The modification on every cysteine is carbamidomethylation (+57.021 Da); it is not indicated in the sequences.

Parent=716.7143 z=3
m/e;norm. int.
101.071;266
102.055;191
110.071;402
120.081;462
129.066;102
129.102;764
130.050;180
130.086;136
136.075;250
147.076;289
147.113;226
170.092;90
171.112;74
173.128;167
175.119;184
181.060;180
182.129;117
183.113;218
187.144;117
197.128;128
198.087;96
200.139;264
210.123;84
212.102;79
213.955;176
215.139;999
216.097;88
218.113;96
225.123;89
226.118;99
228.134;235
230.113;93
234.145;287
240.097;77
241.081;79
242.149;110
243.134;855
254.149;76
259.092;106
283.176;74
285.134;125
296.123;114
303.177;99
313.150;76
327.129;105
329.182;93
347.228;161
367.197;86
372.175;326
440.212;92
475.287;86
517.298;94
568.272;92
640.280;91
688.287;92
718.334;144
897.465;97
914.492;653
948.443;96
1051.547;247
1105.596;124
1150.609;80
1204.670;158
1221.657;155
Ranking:
#1 IEELNTQVAVHS[-18.0106]EQIQISK, probability 55%
#2 IEELNTQVAVHSE[-18.0106]QIQISK, probability 30%
Localization is not certain.
Protein: Keratin, type I cytoskeletal 19 (Krt19, P19001); Location: 278-296
Ions assigned (top candidate):
101.071,immonium Q
102.055,immonium E
110.071,immonium H
129.102,y1-H2O
130.086,y1-NH3
147.113,y1
215.139,a2
225.123,b2-H2O
234.145,y2
243.134,b2
327.129,int. S[-18.0106]EQ
329.182,int. LNT
347.228,y3
372.175,b3
440.212,int. S[-18.0106]EQI
475.287,y4
897.465,y8-NH3
914.492,y8
1051.547,y9
1221.657,y11

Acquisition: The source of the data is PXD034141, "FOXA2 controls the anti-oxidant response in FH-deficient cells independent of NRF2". Sample from Mus musculus. Sample conditions: strain: Fh1-/- clone 1 cell line; material: cells; genotype: Fh1 knockout; time: 48 hours culture; extract: RIME immunoprecipitation, on-bead tryptic digest. Protein digestion was performed with trypsin. Fragmentation: HCD; instrument: Q Exactive HF.